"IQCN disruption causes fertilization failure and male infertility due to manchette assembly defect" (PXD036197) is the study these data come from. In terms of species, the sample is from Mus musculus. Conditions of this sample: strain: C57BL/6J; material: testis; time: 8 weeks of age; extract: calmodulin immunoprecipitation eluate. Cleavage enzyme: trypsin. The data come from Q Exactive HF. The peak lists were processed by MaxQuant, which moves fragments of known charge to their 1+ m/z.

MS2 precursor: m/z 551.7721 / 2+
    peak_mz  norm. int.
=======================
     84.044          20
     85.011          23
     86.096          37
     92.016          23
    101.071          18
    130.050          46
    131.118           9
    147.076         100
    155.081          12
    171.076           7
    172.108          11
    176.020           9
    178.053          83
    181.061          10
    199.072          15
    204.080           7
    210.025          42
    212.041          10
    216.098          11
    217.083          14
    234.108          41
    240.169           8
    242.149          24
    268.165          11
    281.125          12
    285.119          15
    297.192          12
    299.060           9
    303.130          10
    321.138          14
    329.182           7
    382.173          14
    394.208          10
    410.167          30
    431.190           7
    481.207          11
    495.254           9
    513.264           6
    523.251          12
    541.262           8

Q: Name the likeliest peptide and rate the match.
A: ESGPGILQSSQ (99%)

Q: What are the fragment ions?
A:
- y1+, 147.08
- y2+, 234.11
- y3+, 321.14
- b2+, 217.08
- b6+, 541.26
- y1-NH3+, 130.05
- y2-H2O+, 216.10
- y3-H2O+, 303.13
- y4-H2O+, 431.19
- b2-H2O+, 199.07
- b5-H2O+, 410.17
- b6-H2O+, 523.25
- a6+, 513.26
- int GP, 155.08
- int LQ, 242.15
- int PGI, 268.17
- int LQS, 329.18
- immonium E-H2O, 84.04
- immonium L/I, 86.10
- immonium Q, 101.07

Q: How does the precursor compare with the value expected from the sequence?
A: We calculate m/z 551.7724, so the error is -0.5 ppm.